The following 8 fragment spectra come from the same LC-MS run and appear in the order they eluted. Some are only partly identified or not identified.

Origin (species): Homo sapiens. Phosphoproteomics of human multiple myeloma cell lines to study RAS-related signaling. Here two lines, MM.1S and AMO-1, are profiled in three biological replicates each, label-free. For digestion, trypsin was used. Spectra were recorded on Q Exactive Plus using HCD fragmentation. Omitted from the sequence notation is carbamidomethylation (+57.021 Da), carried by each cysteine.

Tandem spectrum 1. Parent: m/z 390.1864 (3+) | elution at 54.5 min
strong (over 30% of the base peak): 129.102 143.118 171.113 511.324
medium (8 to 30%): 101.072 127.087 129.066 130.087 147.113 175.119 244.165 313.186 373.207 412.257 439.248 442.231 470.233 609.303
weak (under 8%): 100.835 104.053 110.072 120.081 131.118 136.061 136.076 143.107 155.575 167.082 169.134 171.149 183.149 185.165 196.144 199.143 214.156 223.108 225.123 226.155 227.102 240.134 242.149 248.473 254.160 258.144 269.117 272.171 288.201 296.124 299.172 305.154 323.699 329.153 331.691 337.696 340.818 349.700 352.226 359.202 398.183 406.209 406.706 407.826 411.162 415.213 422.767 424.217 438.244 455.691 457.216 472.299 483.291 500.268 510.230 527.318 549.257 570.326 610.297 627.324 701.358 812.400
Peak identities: y1-H2O = 129.102 | y1-NH3 = 130.087 | y1 = 147.113 | b2 = 226.155 | b5++ = 242.149 | b6++ = 299.172 | b3 = 313.186 | b5 = 483.291
Top hit: KPSGLNGEAS[Phospho]K via the M+1 peak
Chance of being right: 0.30

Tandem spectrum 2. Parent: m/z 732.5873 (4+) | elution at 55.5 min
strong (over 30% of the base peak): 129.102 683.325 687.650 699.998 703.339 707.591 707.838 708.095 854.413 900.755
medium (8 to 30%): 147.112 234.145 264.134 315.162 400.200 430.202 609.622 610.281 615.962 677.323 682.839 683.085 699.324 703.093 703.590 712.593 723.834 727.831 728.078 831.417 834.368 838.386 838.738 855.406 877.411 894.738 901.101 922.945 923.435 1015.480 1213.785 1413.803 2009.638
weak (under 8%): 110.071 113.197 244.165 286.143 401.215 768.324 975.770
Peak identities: imm. H = 110.071 | y1-H2O = 129.102 | y1 = 147.112 | y2 = 234.145 | b3 = 315.162 | b8-H3PO4++ = 400.200 | parent-H3PO4++++ = 707.591 | parent-H3PO4++++ isotope = 707.838 | parent-H3PO4++++ 2nd isotope = 708.095 | parent-NH3++++ = 727.831 | parent-NH3++++ isotope = 728.078 | y9 = 831.417 | y17++ = 854.413 | y18++ = 922.945
Top hit: KADTEGKS[Phospho]PSHSSSNRPFTPPTSTGGSK via the M+2 peak
Chance of being right: 0.55
Alternative assignments: KADT[Phospho]EGKSPSHSSSN[Deamidated]RPFTPPTSTGGSK via the M+1 peak (0.25); KADT[Phospho]EGKSPSHSSSNRPFTPPTSTGGSK via the M+2 peak (0.05)
Species: Homo sapiens

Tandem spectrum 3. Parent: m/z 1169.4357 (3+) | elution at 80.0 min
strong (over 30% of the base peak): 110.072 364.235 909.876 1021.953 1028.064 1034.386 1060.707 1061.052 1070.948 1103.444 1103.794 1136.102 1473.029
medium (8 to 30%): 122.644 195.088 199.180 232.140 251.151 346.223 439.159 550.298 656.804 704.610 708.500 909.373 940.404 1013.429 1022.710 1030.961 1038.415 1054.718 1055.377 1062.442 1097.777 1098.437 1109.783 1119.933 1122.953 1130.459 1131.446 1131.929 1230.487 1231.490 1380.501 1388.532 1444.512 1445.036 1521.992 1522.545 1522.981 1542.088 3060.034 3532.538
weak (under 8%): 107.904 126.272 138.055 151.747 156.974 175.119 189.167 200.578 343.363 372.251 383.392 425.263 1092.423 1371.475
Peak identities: imm. H = 110.072 | y1 = 175.119 | a2 = 199.180 | y2 = 232.140 | b3-H2O = 346.223 | b3 = 364.235 | b5 = 550.298 | y19++ = 909.373 | y19++ isotope = 909.876 | y10 = 940.404 | y21++ = 1038.415 | y23-NH3++ = 1122.953 | y23++ = 1131.446 | parent-H3PO4+++ = 1136.102 | y25-H3PO4++ = 1230.487 | y27-H3PO4++ = 1371.475
Top hit: LIHGEDS[Phospho]DS[Phospho]EGEEEGRGSSGCSEAGGAGHEEGR via the M+2 peak
Chance of being right: 0.90
Species: Homo sapiens; Stretches of unproven order: L1-H3, G4-E5, D6-E10, G11-E12, G15-E23, A24-E31

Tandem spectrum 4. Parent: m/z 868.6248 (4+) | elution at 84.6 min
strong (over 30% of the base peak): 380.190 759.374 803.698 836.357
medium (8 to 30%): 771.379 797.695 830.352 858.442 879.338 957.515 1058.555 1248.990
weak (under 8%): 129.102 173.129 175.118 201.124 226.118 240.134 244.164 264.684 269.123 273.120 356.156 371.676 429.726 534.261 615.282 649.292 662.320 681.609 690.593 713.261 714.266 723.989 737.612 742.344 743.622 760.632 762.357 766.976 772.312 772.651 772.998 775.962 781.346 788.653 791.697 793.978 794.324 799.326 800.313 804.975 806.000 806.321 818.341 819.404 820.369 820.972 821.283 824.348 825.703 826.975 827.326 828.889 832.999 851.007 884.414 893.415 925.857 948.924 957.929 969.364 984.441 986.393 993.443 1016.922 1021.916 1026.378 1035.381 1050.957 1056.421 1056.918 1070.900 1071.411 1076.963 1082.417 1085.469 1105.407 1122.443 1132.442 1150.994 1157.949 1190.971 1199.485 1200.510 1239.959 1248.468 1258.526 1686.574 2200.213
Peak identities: int(TV-CO) = 173.129 | y1 = 175.118 | int(TV) = 201.124 | int(PQ) = 226.118 | int(GPN) = 269.123 | int(SNA) = 273.120 | y7-NH3++ = 371.676 | y7++ = 380.190 | y8++ = 429.726 | y5 = 534.261 | b6-H3PO4 = 615.282 | y6 = 662.320 | b19+++ = 690.593 | b6 = 713.261 | b20+++ = 714.266 | y7-NH3 = 742.344 | y7 = 759.374 | b23+++ = 804.975 | y8 = 858.442 | b8-H3PO4 = 879.338 | y18-H2O++ = 893.415 | b17-H2O++ = 925.857 | y9 = 957.515 | b18-H2O++ = 969.364 | b19-H3PO4++ = 986.393 | b20-H3PO4++ = 1021.916 | b19-H2O++ = 1026.378 | b19++ = 1035.381 | y10 = 1058.555 | b20++ = 1070.900 | b20++ isotope = 1071.411 | b21-H2O++ = 1105.407 | b22-H3PO4++ = 1122.443 | b24-H2O++ = 1248.468
Top hit: SSSQRS[Phospho]PS[Phospho]PGPNHTSNSSNASNATVVPQNSSAR via the M+1 peak
Chance of being right: 0.15
Alternative assignments: SSSQRS[Phospho]PSPGPNHTSNS[Phospho]SNASNATVVPQNSSAR via the M+1 peak (0.15); S[Phospho]SSQRSPS[Phospho]PGPNHTSNSSNASNATVVPQNSSAR via the M+1 peak (0.10); SS[Phospho]SQRSPS[Phospho]PGPNHTSNSSNASNATVVPQNSSAR via the M+1 peak (0.05)
The doubt is over which residue is modified.

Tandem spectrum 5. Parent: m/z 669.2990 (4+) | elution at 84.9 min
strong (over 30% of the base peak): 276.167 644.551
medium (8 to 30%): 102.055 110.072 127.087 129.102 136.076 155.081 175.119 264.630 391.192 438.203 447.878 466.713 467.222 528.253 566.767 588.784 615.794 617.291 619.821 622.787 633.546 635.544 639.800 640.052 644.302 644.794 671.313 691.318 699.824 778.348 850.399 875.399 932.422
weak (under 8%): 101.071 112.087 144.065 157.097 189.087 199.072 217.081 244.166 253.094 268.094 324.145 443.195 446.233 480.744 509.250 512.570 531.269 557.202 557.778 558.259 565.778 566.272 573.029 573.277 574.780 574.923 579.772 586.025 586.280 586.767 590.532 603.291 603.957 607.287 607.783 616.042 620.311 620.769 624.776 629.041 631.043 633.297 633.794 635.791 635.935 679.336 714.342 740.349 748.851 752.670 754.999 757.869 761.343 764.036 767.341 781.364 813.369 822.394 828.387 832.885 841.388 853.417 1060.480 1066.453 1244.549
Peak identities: imm. Q = 101.071 | imm. E = 102.055 | imm. H = 110.072 | imm. R-NH3 = 112.087 | int(GP-CO) = 127.087 | imm. Y = 136.076 | int(GP) = 155.081 | y1 = 175.119 | a2 = 189.087 | b2-H2O = 199.072 | b2 = 217.081 | int(HD) = 253.094 | y4++ = 264.630 | y2 = 276.167 | int(WH) = 324.145 | y3 = 391.192 | y7++ = 438.203 | y12+++ = 447.878 | y8++ = 466.713 | int(PPSQG) = 467.222 | y14+++ = 512.570 | y4 = 528.253 | y20++++ = 573.029 | y20++++ isotope = 573.277 | b10-H3PO4++ = 588.784 | b11-H3PO4++ = 617.291 | y11++ = 622.787 | parent-H3PO4++++ = 644.302 | parent-H3PO4++++ isotope = 644.551 | y12++ = 671.313 | y5 = 691.318 | y13++ = 699.824 | b13-H3PO4++ = 714.342 | y6 = 778.348 | b16-H3PO4++ = 850.399 | b8-H3PO4 = 853.417 | y7 = 875.399 | y8 = 932.422 | y9 = 1060.480
Top hit: DTS[Phospho]GPRKEWHGPPSQGPSYHDTR via the M+2 peak
Chance of being right: 0.80
Alternative assignments: DT[Phospho]SGPRKEWHGPPSQGPSYHDTR via the M+2 peak (0.20)
The doubt is over which residue is modified.
Species: Homo sapiens

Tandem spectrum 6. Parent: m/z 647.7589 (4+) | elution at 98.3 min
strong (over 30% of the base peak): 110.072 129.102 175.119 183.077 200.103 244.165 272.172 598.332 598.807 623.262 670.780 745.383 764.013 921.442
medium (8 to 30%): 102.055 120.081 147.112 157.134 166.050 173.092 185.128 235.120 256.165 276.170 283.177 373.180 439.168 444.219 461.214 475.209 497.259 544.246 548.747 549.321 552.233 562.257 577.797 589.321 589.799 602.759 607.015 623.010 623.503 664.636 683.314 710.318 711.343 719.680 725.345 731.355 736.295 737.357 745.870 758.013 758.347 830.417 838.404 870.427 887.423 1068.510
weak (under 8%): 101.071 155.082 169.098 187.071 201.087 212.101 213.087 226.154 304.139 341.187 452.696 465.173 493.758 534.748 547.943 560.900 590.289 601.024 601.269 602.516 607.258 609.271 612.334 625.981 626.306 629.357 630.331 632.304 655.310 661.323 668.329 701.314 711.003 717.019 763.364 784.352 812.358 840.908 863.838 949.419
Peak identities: imm. E = 102.055 | imm. H = 110.072 | imm. F = 120.081 | y1-H2O = 129.102 | y1 = 147.112 | y2-H2O = 226.154 | y2 = 244.165 | y6-H2O++ = 373.180 | b9++ = 475.209 | b10++ = 548.747 | parent-H3PO4++++ = 623.010 | parent-H3PO4++++ isotope = 623.262 | b12++ = 670.780 | b7 = 683.314 | b13++ = 736.295 | y6 = 763.364 | b8 = 812.358 | b16-H3PO4++ = 863.838 | b9 = 949.419
Top hit: GREGPGEEHFEDMAS[Phospho]DEDM[Oxidation]KPK via the M+1 peak
Chance of being right: 0.85
Species: Homo sapiens; Stretches of unproven order: G1-E7, E11-D12, A14-D16, E17-K20

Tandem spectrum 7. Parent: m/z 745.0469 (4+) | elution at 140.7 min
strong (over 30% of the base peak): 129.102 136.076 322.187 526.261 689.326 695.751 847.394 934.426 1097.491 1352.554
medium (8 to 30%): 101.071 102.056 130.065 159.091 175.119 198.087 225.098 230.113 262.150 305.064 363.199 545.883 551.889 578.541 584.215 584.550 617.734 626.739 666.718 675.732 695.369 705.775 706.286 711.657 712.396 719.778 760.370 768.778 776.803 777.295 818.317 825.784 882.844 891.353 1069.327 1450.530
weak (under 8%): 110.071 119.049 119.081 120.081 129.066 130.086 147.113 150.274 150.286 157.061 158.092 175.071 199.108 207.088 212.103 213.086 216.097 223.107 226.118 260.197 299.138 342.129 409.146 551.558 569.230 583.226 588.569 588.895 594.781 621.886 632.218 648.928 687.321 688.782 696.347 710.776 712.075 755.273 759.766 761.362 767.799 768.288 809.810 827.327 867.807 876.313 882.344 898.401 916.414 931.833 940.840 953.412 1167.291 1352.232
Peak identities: imm. Q = 101.071 | imm. H = 110.071 | imm. Y = 136.076 | int(SS-H2O) = 157.061 | y1-NH3 = 158.092 | imm. W = 159.091 | int(SS) = 175.071 | y1 = 175.119 | int(NT-H2O) = 198.087 | b2-H3PO4 = 207.088 | int(PN) = 212.103 | int(NT) = 216.097 | int(HS) = 225.098 | int(TQ) = 230.113 | y2 = 262.150 | b2 = 305.064 | y3 = 363.199 | b4-H3PO4 = 409.146 | y4 = 526.261 | b10-H3PO4++ = 583.226 | b14+++ = 584.550 | b11-H3PO4++ = 626.739 | b10++ = 632.218 | b11-H2O++ = 666.718 | b11++ = 675.732 | y5 = 689.326 | b12-H3PO4++ = 719.778 | b12-H2O++ = 759.766 | y6 = 760.370 | b12++ = 768.778 | b13-H3PO4++ = 776.803 | b13++ = 825.784 | b14-H3PO4++ = 827.327 | y7 = 847.394 | b14-NH3++ = 867.807 | b14++ = 876.313 | y8-H2O = 916.414 | b15-NH3++ = 931.833 | y8 = 934.426 | y9 = 1097.491 | b23-H3PO4++ = 1352.554
Top hit: S[Phospho]HSDNDRPNCSWNTQYSSAYYTSR via the M+1 peak
Chance of being right: 0.70
Alternative assignments: SHS[Phospho]DNDRPNCSWNTQYSSAYYTSR via the M+1 peak (0.25)
The doubt is over which residue is modified.
Species: Homo sapiens

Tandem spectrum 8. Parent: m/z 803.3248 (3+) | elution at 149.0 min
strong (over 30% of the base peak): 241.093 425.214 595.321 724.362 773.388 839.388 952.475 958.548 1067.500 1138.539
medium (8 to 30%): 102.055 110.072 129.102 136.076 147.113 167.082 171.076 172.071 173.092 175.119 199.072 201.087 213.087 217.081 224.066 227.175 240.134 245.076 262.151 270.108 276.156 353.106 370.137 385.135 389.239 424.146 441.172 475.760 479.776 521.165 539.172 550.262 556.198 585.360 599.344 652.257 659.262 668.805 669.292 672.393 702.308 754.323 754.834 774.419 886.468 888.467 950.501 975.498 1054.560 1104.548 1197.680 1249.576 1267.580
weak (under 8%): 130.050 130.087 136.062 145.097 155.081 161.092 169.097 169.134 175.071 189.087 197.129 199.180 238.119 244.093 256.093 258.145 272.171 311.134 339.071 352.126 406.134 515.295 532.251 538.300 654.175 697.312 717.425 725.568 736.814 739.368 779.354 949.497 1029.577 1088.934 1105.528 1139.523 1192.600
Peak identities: imm. E = 102.055 | y1-H2O = 129.102 | y1-NH3 = 130.087 | y1 = 147.113 | b2 = 175.071 | b3-H2O = 244.093 | y2-H2O = 258.145 | y2 = 276.156 | y3 = 389.239 | y5 = 585.360 | b7-H2O = 659.262 | y6 = 672.393 | y8 = 888.467 | y9 = 975.498 | y10 = 1104.548
Top hit: SSSNDSVDEET[Phospho]AESDTSPVLEK via the M+2 peak
Chance of being right: 0.40
Alternative assignments: SSSNDS[Phospho]VDEETAESDTSPVLEK via the M+2 peak (0.25); SSS[Phospho]N[Deamidated]DSVDEETAESDTSPVLEK via the M+1 peak (0.15); SSS[Phospho]NDSVDEETAESDTSPVLEK via the M+2 peak (0.05)
Species: Homo sapiens